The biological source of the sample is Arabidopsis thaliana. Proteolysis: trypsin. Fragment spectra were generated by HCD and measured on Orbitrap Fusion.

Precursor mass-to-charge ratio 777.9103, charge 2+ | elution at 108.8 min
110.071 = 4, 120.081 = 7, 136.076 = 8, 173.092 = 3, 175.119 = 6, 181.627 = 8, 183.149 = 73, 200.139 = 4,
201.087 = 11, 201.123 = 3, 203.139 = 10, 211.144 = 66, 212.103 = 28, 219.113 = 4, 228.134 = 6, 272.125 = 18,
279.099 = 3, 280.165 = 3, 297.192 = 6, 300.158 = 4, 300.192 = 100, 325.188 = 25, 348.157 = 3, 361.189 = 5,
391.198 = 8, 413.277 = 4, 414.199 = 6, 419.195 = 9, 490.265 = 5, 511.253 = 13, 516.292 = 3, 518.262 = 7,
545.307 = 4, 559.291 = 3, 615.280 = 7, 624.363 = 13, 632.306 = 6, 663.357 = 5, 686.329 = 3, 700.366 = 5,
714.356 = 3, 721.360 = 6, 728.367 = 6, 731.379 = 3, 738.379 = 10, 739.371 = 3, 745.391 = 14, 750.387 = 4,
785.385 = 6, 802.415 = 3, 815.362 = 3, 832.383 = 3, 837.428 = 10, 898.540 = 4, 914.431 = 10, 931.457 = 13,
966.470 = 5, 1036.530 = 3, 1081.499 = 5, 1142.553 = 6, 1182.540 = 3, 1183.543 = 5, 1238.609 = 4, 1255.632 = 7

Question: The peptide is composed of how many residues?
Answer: 15 residues.

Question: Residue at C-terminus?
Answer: Alanine [A].

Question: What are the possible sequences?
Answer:
1) AEAFVNLGEPNIPIA, 0.99

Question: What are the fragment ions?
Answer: 203.14 -> y2, 300.19 -> y3, 413.28 -> y4, 201.09 -> b2, 272.13 -> b3, 419.20 -> b4, 518.26 -> b5, 632.31 -> b6, 745.39 -> b7, 802.42 -> b8, 931.46 -> b9, 1142.55 -> b11, 1255.63 -> b12, 615.28 -> b6-NH3, 728.37 -> b7-NH3, 785.39 -> b8-NH3, 914.43 -> b9-NH3, 1238.61 -> b12-NH3, 173.09 -> a2, 391.20 -> a4, 490.27 -> a5, 183.15 -> internal-IP-CO, 200.14 -> internal-NL-CO, 211.14 -> internal-IP, 212.10 -> internal-PN, 219.11 -> internal-AF, 228.13 -> internal-NL, 300.16 -> internal-LGE, 325.19 -> internal-PNI, 348.16 -> internal-EAF, 361.19 -> internal-FVN, 414.20 -> internal-NLGE, 120.08 -> immonium F
Probable second peptide in the scan: GAM(ox)GILLVYDVTDESSFNNIR/3 at m/z 777.38, with 175.12 -> y1, 516.29 -> y4, 559.29 -> b6, 663.36 -> y5, 750.39 -> y6, 837.43 -> y7, 966.47 -> y8, 1081.50 -> y9, 1182.54 -> y10